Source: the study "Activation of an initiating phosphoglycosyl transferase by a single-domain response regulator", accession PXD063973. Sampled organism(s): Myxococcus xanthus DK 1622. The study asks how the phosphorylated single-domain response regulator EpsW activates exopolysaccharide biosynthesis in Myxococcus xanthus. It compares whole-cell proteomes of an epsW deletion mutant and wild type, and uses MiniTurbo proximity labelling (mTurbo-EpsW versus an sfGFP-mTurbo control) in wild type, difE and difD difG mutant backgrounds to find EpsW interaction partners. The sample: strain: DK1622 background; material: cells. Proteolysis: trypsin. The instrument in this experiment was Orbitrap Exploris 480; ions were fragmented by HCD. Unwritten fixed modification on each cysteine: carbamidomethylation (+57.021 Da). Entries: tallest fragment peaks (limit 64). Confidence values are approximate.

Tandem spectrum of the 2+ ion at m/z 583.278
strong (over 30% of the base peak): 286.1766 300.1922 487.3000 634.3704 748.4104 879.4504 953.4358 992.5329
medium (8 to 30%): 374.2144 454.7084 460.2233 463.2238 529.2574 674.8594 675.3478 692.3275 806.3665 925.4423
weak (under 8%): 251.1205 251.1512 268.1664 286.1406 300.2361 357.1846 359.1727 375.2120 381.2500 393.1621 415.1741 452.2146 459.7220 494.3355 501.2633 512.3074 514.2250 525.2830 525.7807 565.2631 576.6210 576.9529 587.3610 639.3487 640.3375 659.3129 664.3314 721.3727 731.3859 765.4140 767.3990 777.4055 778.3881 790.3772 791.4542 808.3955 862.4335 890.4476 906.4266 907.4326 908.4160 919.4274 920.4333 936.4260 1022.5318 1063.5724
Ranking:
1. FMLHYNFPP [toss-up]
Measured neutral mass: 1164.541 Da
Explained peaks:
b7 953.4358
b6 806.3665
a7 925.4423
b4 529.2574
b5 692.3275
a5 664.3314
a2 251.1205
a4 501.2633